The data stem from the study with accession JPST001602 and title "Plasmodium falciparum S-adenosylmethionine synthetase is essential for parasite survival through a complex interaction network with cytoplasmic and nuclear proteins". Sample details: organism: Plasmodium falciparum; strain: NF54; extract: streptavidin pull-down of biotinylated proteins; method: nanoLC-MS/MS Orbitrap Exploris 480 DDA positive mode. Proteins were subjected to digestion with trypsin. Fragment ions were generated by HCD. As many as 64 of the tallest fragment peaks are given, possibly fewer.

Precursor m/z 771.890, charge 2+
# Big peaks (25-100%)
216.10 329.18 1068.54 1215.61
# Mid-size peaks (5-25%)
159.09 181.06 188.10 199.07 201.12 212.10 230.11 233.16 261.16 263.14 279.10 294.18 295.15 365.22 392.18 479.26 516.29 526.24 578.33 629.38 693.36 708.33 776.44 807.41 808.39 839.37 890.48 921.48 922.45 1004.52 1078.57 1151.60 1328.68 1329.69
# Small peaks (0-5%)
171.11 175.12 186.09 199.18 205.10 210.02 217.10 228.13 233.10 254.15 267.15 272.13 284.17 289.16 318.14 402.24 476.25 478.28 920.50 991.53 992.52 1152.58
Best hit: YDLFNNFININR, probability 99%
Bond coverage: 10 of 11
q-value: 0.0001
Neutral mass: 1541.765 Da
Stretches of unproven order: Y1-D2
Assigned peaks:
ion	m/z
y1 +R	175.12
y2 +N	289.16
y3 +I	402.24
y4 +N	516.29
y5 +I	629.38
y6 +F	776.44
y7 +N	890.48
y8 +N	1004.52
y9 +F	1151.60
b2 +YD	279.10
b3 +L	392.18
y2-NH3	272.13